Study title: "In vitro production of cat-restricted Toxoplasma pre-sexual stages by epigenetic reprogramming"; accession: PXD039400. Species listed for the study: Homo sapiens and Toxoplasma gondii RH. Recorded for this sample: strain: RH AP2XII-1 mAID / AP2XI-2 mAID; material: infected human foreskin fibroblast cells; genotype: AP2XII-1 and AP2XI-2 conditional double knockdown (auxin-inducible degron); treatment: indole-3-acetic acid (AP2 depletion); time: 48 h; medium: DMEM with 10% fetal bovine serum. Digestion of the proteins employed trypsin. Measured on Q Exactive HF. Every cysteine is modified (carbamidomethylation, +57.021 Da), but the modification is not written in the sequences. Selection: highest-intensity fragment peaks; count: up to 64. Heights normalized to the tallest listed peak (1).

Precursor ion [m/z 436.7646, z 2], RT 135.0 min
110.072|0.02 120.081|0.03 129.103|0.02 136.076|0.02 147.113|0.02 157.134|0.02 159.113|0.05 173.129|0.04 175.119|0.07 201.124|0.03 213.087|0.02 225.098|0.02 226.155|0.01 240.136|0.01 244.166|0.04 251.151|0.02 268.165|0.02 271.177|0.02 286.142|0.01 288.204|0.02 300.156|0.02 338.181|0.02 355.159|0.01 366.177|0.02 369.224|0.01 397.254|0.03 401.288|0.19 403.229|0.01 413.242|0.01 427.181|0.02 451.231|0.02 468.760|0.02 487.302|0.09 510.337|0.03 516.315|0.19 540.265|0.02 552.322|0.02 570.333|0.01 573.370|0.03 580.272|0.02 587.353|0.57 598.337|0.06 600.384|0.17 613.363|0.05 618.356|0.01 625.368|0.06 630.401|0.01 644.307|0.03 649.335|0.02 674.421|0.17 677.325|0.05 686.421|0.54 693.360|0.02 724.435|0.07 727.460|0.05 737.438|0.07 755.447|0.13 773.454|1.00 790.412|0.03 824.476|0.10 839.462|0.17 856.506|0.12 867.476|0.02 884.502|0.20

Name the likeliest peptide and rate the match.
VSVADLLR
Reliability: 99%

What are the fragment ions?
a2 (159.113); y1 (175.119); b3-H2O (268.165); y2-NH3 (271.177); internal-VAD (286.142); y2 (288.204); internal-ADL (300.156); y3 (401.288); internal-ADLL (413.242); y4 (516.315); y5 (587.353); y6 (686.421); y7-H2O (755.447); y7 (773.454)

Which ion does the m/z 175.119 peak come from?
For m/z 175.119, the assignment is y1: the last residue (R), charge 1+.

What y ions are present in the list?
y1, y2, y3, y4, y5, y6 and y7.

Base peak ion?
For m/z 773.454, the assignment is y7: the last 7 residues (SVADLLR), charge 1+.

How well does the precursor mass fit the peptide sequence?
The error is +2.2 ppm relative to the theoretical m/z of 436.7636.